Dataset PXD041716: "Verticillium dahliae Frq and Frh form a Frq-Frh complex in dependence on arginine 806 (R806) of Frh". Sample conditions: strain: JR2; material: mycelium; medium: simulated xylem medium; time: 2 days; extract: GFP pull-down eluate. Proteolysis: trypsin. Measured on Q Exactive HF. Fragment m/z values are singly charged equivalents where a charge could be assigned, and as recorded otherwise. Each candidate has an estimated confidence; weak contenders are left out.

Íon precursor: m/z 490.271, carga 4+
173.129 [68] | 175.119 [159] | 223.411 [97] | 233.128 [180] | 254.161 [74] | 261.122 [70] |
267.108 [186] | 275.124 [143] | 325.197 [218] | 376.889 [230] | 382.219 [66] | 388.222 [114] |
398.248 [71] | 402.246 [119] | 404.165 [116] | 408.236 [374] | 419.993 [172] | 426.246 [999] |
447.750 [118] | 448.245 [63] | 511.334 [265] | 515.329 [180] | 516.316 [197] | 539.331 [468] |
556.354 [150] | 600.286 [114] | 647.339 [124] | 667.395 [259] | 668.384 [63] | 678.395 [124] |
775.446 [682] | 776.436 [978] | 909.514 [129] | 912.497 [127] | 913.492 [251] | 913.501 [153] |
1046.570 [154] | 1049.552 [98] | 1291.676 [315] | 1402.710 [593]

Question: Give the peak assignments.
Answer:
m/z 175.12: y1
m/z 402.25: y3
m/z 515.33: y4
m/z 678.40: y5
m/z 775.45: y6
m/z 388.22: y6^2
m/z 912.50: y7
m/z 1049.55: y8
m/z 1291.68: y10
m/z 254.16: b2
m/z 325.20: b3
m/z 426.25: b4
m/z 539.33: b5
m/z 667.40: b6
m/z 909.51: b8
m/z 1046.57: b9
m/z 448.25: y7-17^2
m/z 1402.71: y11-17
m/z 408.24: b4-18
m/z 398.25: a4
m/z 511.33: a5
m/z 233.13: internal PY-28
m/z 261.12: internal PY
m/z 267.11: internal EH
m/z 275.12: internal HH
m/z 404.17: internal EHH

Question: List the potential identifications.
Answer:
1. RPATLQIEHHPYLVQR [secure, 99%]

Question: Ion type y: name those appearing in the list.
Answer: y1, y3, y4, y5, y6, y7, y8 and y10.

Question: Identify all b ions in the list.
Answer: b2, b3, b4, b5, b6, b8 and b9.

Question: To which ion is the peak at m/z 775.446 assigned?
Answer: m/z 775.446 is assigned as y6, that is, the last 6 residues (PYLVQR), charge 1+.

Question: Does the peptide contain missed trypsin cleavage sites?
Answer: Missed cleavages: none.